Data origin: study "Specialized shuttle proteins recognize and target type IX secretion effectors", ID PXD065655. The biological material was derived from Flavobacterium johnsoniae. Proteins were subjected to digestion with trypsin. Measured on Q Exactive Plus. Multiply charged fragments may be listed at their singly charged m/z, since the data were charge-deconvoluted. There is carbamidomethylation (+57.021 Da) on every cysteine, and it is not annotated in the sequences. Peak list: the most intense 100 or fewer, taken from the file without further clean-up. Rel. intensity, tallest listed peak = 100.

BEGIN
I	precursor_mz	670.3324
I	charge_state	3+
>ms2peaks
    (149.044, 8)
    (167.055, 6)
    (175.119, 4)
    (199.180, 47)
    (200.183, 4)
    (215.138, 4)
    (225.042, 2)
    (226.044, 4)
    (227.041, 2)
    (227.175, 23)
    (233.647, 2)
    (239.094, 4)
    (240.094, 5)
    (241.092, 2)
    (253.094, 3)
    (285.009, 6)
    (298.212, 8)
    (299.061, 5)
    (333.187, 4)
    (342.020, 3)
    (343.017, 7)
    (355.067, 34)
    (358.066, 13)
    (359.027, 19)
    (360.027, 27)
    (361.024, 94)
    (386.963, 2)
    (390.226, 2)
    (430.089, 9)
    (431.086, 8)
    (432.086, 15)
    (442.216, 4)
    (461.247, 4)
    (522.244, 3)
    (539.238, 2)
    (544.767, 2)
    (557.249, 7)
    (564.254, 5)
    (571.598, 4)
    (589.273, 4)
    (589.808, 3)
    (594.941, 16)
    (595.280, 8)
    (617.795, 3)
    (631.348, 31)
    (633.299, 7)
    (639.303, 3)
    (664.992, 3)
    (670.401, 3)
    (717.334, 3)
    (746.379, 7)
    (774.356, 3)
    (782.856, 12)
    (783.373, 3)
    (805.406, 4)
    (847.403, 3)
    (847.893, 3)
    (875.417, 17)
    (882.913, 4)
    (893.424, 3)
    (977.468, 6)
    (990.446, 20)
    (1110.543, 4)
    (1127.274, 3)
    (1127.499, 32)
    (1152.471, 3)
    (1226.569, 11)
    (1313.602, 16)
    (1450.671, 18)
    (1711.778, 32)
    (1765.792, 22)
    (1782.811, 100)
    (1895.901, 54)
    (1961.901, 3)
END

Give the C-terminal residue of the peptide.
That is arginine (R).

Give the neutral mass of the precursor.
2007.975 Da [(m/z − 1.00728) × 3].

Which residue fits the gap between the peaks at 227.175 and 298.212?
Observed difference: 71.037. Matching residue: alanine (A). Residue mass: 71.037.

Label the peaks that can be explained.
y16 = 1782.811, y17 = 1895.901, a2 = 199.180, y15 = 1711.778, y10 = 1127.499, y6 = 631.348, b2 = 227.175, y16-17 = 1765.792, y9 = 990.446, y13 = 1450.671, y8 = 875.417, y16^3 = 594.941, y12 = 1313.602, y14^2 = 782.856, y11 = 1226.569, y16^3 13C = 595.280, b3 = 298.212, y7 = 746.379, y10^2 = 564.254, y4 = 461.247, y16-18^2 = 882.913, y1 = 175.119, y3 = 333.187, a2 13C = 200.183, y13-17^2 = 717.334, y14-17^2 = 774.356, internal-HD = 253.094

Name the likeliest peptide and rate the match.
ILAFNHSVHDEDGLQTGR, probability 99%